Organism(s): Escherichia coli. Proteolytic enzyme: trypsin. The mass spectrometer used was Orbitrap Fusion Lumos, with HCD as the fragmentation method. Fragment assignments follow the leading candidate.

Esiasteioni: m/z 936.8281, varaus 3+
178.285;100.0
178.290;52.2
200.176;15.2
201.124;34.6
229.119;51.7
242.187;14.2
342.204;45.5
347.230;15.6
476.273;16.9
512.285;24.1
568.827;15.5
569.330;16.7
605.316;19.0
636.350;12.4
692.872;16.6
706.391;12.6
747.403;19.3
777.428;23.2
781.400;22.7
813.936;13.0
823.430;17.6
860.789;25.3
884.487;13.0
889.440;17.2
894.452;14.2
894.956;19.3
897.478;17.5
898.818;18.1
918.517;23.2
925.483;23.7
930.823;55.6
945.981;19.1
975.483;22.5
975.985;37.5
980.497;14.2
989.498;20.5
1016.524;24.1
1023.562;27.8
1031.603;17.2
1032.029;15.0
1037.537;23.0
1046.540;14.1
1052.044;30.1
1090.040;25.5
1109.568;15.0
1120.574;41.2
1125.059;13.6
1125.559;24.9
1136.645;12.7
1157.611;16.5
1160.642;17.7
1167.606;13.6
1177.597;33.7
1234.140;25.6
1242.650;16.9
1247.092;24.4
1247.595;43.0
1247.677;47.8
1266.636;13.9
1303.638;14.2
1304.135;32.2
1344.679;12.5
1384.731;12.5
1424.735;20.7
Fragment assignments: 201.124 [a2]; 229.119 [b2]; 242.187 [y2-H2O]; 342.204 [b3]; 347.230 [y3]; 476.273 [y4]; 569.330 [b5]; 605.316 [y5]; 692.872 [y12 2+]; 706.391 [b6]; 777.428 [b7]; 781.400 [b13 2+]; 823.430 [y14 2+]; 860.789 [y22 3+]; 889.440 [b15 2+]; 918.517 [y8]; 930.823 [precursor-H2O 3+]; 945.981 [b16 2+]; 980.497 [b17-H2O 2+]; 989.498 [b17 2+]; 1016.524 [y17 2+]; 1031.603 [y9]; 1052.044 [y18 2+]; 1120.574 [y19 2+]; 1160.642 [y10]; 1177.597 [y20 2+]; 1234.140 [y21 2+]; 1247.677 [y11]; 1266.636 [b22-NH3 2+]; 1384.731 [y12]; 1424.735 [b12]
Candidates, best first:
* DILLNHAWSLFNHSELSLLEESLK (0.99)
PTMs: none; Monoisotopic mass: 2807.4494 Da; Matched intensity: 50%; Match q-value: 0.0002; Protein match: HTH-type transcriptional regulator MalT (malT, Q8X701); Protein's organism: Escherichia coli; Precursor neutral mass: 2807.462 Da; Residues the ladder does not order: D1-I2, W8-L10, F11-N12, S22-K24